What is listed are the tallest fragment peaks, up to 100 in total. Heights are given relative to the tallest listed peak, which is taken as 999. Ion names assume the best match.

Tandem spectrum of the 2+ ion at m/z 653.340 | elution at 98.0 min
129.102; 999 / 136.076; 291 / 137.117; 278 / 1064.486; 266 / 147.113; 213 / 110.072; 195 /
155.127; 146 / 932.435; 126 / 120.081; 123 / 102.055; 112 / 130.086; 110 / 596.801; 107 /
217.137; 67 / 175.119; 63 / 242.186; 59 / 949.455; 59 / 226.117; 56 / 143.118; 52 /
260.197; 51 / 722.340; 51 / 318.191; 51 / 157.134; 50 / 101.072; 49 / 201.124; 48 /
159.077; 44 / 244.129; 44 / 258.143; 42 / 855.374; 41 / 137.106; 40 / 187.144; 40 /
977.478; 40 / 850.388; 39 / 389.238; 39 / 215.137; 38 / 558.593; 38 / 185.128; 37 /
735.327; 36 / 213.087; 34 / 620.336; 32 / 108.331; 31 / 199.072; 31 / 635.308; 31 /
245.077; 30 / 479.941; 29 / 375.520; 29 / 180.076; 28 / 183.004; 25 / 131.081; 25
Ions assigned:
147.113	y1
260.197	y2
389.238	y3
635.308	y5
722.340	y6
850.388	y7
949.455	y8
1064.486	y9
596.801	y10^2+
242.186	b2
129.102	y1-H2O
130.086	y1-NH3
932.435	y8-NH3
101.072	imm Q
102.055	imm E
ID: LKDVQSMDELK (confidence 99%)
Share of listed intensity explained: 52% | Bond coverage: 9 of 10 | Protein match: Transcription elongation factor SPT6 (SUPT6H, Q7KZ85) | Neutral mass: 1304.665 Da

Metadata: The sample was prepared from Homo sapiens. Sample details: material: formalin-fixed paraffin-embedded tumor tissue; clinical group: diffuse large B-cell lymphoma; mixed: patient tumor and super-SILAC cell line standard; extract: tryptic peptides, strong anion exchange fractionation. Proteins were digested with trypsin. Fragment ions were generated by HCD.